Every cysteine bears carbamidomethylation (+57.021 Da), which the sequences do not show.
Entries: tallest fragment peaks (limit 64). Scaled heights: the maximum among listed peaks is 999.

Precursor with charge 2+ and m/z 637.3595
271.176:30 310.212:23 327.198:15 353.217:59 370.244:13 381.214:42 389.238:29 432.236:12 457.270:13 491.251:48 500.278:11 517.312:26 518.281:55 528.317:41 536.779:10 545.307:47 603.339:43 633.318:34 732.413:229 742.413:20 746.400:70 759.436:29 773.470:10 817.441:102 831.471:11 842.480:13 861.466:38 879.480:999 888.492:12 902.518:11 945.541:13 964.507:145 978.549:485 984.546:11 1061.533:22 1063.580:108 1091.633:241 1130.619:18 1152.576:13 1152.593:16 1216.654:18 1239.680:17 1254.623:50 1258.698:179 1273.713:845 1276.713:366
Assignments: y6 at 633.318, y7 at 746.400, y8 at 817.441, y9 at 964.507, y10 at 1063.580, b3 at 310.212, b5 at 528.317, b8 at 842.480, prec at 1273.713
Peptide: PIVFALSNPTSK
Estimated confidence: 90%
Other contenders: none
Modified residues: none; Elemental formula: C59H96N14O17; Matched intensity: 30%; Backbone bonds with an ion: 6 of 11; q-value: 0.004; Precursor neutral mass: 1272.704 Da; Residues the ladder does not order: P1-I2, S7-N8, P9-K12

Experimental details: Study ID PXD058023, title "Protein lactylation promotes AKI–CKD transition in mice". Sample origin: Mus musculus. Digestion enzyme: trypsin. The measurements were made on timsTOF Pro. Multiply charged fragments may be listed at their singly charged m/z, since the data were charge-deconvoluted.